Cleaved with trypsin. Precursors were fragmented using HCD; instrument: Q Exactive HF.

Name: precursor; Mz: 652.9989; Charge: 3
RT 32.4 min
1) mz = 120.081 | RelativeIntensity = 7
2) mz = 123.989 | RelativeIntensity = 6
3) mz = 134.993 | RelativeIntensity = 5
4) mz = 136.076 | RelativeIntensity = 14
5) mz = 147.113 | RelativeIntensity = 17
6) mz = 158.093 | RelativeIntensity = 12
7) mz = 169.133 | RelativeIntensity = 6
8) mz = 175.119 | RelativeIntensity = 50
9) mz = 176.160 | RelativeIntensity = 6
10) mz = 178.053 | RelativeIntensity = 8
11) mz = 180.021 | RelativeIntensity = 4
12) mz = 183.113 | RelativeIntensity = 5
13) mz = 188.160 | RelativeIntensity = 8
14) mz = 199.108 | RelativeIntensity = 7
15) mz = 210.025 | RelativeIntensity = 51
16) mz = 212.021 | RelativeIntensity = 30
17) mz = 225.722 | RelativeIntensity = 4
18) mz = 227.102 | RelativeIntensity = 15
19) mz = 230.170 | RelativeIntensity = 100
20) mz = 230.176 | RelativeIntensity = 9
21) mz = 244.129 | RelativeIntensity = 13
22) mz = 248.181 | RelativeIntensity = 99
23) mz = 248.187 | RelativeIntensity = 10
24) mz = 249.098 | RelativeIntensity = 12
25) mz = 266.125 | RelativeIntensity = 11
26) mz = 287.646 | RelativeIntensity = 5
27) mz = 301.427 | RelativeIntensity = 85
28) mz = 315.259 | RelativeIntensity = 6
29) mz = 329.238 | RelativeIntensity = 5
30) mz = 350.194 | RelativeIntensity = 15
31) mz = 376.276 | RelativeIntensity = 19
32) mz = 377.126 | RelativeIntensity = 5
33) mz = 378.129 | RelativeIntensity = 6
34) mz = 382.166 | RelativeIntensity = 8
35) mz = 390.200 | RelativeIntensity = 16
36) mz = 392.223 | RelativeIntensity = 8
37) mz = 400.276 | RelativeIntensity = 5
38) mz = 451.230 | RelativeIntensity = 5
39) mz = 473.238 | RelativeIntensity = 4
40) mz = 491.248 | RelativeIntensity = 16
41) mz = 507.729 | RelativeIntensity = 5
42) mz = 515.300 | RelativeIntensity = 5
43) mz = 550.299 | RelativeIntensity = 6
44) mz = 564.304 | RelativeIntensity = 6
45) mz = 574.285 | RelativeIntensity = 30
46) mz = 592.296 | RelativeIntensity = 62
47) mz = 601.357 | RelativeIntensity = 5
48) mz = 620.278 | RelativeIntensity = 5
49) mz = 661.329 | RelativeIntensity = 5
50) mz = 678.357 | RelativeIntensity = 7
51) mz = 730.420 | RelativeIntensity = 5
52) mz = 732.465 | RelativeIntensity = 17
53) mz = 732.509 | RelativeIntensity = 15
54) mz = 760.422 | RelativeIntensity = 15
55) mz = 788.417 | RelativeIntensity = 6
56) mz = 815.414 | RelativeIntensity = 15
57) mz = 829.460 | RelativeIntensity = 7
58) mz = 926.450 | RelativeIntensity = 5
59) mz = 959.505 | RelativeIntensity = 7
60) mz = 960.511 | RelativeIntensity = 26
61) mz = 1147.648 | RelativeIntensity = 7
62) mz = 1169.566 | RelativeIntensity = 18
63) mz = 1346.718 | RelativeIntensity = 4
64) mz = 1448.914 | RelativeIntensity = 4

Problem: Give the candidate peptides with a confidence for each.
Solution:
1. [TMT6plex]-C[Carbamidomethyl]TTPVPEQHQVFER | 99%

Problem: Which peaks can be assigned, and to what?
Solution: Imm-F (120.08) | y1-NH3 (158.09) | y1 (175.12) | cleaved tag (230.17) | b1 (390.20) | y3 (451.23) | b2-H2O (473.24) | b2 (491.25) | y4 (550.30) | a3 (564.30) | b3-H2O (574.29) | b3 (592.30) | int PEQHQ (620.28) | y5-NH3 (661.33) | y5 (678.36) | a5 (760.42) | b5 (788.42) | y6 (815.41) | y7-NH3 (926.45) | y9 (1169.57)

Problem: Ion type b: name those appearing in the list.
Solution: b1, b2, b3 and b5.

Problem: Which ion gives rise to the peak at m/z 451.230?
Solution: The peak at m/z 451.230 is the ion y3, which here means the last 3 residues (FER), charge 1+.

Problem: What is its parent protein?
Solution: MKIAA0218 protein (Tatdn2, Q571H2), residues 637 to 650.

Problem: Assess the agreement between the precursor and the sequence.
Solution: The calculated m/z equals 652.9982; accordingly, the error equals +1.1 ppm.